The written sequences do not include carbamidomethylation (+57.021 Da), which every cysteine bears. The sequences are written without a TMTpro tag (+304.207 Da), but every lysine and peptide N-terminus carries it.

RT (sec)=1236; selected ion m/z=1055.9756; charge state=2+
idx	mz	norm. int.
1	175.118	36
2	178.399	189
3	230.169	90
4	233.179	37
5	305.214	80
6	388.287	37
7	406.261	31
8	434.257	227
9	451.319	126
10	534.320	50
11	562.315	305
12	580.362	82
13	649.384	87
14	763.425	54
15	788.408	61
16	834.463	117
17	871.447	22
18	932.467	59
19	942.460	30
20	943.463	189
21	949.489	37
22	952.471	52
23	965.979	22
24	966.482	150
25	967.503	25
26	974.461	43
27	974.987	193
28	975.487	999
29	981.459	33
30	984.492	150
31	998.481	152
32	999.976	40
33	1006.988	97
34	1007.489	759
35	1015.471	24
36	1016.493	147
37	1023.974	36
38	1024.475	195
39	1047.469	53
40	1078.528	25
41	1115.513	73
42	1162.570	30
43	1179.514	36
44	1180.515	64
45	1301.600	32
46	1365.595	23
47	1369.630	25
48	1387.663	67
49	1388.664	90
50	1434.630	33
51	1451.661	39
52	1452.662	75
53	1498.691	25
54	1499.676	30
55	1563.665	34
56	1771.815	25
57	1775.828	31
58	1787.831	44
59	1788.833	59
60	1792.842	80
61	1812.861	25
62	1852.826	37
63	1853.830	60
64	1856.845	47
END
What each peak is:
y1 +K 451.32
y2 +E 580.36
y6 1047.47
b1 +E 434.26
b2 +Q 562.32
b4 +PE 788.41
b7 +M[Oxidation]ED 1179.51
y3-98 649.38
y4-98 763.43
y5-98 834.46
y6-98 949.49
y7-98 1078.53
y10-98 1451.66
b5-64 871.45
b7-64 1115.51
a1 406.26
a2 534.32
prec-98(2+) 1006.99
prec-64(2+) 1023.97
intact tag 305.21
Peptide call: EQPEM[Oxidation]EDANS[Phospho]EK (confidence 99%)
Mass error: -2.7 ppm
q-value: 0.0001
From protein: Serine/threonine-protein kinase PRP4 homolog (PRP4K, Q13523)
Organism: Homo sapiens
Precursor neutral mass: 2109.937 Da

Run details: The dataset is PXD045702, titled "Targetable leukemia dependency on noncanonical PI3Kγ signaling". The sample was obtained from Homo sapiens. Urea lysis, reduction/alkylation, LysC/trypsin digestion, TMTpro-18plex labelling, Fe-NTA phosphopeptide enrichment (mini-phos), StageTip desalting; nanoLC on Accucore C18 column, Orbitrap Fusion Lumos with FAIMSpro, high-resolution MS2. Sample details: extract: phosphopeptide enrichment (Fe-NTA). The digesting enzyme was trypsin. Instrument used: Orbitrap Fusion Lumos. Fragmentation used: HCD.